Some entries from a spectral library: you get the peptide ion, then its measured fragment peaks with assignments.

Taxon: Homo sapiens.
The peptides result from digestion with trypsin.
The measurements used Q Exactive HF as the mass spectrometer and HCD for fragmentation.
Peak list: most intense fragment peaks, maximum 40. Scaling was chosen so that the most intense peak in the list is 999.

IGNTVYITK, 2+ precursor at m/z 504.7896
70.066 [205]
72.081 [184] (immonium V)
74.060 [42] (immonium T)
84.045 [43]
84.081 [162] (immonium K-NH3)
86.097 [999] (immonium L/I)
87.056 [65] (immonium N)
98.060 [37]
102.055 [34]
110.071 [64]
116.070 [21]
120.081 [119]
129.102 [169] (y1-H2O)
130.086 [67] (y1-NH3)
136.075 [146] (immonium Y)
143.117 [74] (a2)
147.112 [114] (y1)
159.076 [24]
171.112 [116] (b2)
175.118 [83]
185.164 [28]
190.053 [86]
201.123 [23] (internal TV)
216.097 [22] (internal NT)
217.133 [26]
226.117 [29]
248.159 [87] (y2)
285.155 [23] (b3)
297.160 [57]
361.245 [40] (y3)
418.993 [61]
423.231 [61]
495.229 [29]
496.269 [21]
524.307 [79] (y4)
593.314 [35]
623.375 [38] (y5)
724.420 [26] (y6)
838.455 [27]
895.485 [73] (y8)
Assignment confidence: 99%